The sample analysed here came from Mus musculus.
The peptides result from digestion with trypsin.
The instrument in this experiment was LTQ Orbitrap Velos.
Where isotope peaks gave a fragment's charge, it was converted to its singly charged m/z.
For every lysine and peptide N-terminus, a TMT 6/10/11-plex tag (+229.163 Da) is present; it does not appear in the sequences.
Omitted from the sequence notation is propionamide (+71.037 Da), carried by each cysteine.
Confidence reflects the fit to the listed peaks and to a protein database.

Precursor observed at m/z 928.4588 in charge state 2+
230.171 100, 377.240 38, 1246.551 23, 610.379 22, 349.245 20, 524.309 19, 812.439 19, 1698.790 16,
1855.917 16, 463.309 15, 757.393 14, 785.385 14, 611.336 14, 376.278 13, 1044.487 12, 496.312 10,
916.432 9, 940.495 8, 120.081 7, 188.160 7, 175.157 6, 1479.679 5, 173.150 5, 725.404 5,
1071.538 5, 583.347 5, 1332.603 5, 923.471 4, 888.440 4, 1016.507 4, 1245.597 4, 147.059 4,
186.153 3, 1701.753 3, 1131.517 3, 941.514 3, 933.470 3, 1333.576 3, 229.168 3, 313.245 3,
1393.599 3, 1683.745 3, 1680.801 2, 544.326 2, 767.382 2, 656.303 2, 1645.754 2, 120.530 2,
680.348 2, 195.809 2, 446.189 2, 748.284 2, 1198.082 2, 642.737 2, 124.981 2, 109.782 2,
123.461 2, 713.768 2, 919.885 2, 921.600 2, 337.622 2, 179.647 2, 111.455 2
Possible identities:
  FFSCMQSDFSK	near certain
Modified residues: only the fixed ones; Theoretical neutral mass: 1854.9050 Da; Share of listed intensity explained: 79%; Backbone bonds with an ion: 10 of 10; Source protein: NAD-dependent protein deacetylase sirtuin-2 (Sirt2, Q8VDQ8); Position in protein: 243-253; Residues whose order the peaks leave open: none
Marked peaks: 120.08 Imm-F, 230.17 intact tag, 349.25 a(1), 376.28 y(1), 377.24 b(1), 463.31 y(2), 496.31 a(2), 524.31 b(2), 583.35 a(3), 610.38 y(3), 611.34 b(3), 725.40 y(4), 757.39 a(4), 767.38 b(4)-H2O, 785.39 b(4), 812.44 y(5), 916.43 b(5), 923.47 y(6)-NH3, 940.50 y(6), 1044.49 b(6), 1071.54 y(7), 1131.52 b(7), 1245.60 y(8), 1246.55 b(8), 1332.60 y(9), 1393.60 b(9), 1479.68 y(10), 1855.92 p